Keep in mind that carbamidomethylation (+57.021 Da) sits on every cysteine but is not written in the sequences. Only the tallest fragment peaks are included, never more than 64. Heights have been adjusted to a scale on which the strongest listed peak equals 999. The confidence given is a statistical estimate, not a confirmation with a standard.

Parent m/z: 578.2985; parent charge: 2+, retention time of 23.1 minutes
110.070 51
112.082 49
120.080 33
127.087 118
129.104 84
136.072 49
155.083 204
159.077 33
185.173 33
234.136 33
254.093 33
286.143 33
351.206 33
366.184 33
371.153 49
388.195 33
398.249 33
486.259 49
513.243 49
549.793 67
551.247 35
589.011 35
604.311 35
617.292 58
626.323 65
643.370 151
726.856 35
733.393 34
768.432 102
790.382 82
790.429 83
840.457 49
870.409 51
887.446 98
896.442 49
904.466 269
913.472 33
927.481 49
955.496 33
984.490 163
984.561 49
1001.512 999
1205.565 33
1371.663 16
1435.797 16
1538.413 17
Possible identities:
1. GPPNFVRPTGN - 99%
Chemical formula: C51H78N16O15
Precursor error: -0.7 ppm
Explained intensity: 67%
Bond coverage: 6 of 10
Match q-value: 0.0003
Order taken from the database: V6-R7, P8-N11
Assignments: {"120.08": "Imm-F", "127.09": "a2", "155.08": "b2", "159.08": "internal-TG", "366.18": "b4", "371.15": "y4-17", "513.24": "b5", "549.79": "y10^2", "626.32": "y6-17", "643.37": "y6", "768.43": "b7", "790.43": "y7", "887.45": "y8-17", "904.47": "y8", "984.49": "y9-17", "1001.51": "y9"}

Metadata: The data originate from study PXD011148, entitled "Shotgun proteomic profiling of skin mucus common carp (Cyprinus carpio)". Organism(s): Cyprinus carpio. The peptides come from proteins digested with trypsin. What were the spectra measured on? TripleTOF 5600.